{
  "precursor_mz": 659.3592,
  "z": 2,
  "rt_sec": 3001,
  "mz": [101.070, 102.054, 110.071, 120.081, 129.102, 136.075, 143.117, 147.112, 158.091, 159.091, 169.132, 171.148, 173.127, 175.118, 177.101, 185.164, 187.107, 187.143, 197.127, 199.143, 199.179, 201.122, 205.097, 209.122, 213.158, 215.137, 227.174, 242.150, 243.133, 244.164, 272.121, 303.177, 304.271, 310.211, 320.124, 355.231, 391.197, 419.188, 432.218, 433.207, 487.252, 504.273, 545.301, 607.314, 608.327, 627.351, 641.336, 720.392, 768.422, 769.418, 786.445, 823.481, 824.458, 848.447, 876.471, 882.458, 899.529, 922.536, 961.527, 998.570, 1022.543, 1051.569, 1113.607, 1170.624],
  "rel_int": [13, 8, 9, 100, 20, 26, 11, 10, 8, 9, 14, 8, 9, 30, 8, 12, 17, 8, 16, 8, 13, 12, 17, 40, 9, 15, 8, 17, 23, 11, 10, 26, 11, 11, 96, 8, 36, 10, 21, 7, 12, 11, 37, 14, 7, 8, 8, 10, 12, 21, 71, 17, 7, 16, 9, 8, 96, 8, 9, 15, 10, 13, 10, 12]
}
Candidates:
1) FGDVLQLLEQR	0.99
Mods: none | Calculated mass: 1316.7089 Da | Matched intensity: 60% | Backbone bonds with an ion: 8 of 10 | Taxon: Toxoplasma gondii | Precursor neutral mass: 1316.704 Da
Ions assigned: 101.070 [Q immonium], 102.054 [E immonium], 120.081 [F immonium], 158.091 [y1-NH3], 175.118 [y1], 177.101 [a2], 185.164 [int VL-CO], 199.179 [int LL-CO], 205.097 [b2], 213.158 [int VL], 215.137 [int LE-CO], 227.174 [int LL], 242.150 [int LQ], 243.133 [int LE], 272.121 [int GDV], 303.177 [y2], 320.124 [b3], 355.231 [int LQL], 391.197 [a4], 419.188 [b4], 432.218 [y3], 545.301 [y4], 769.418 [y6-NH3], 786.445 [y6], 899.529 [y7]

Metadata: Species: Toxoplasma gondii GT1. Conditions of this sample: material: tachyzoites. The proteins underwent trypsin digestion. Spectra were acquired on Q Exactive.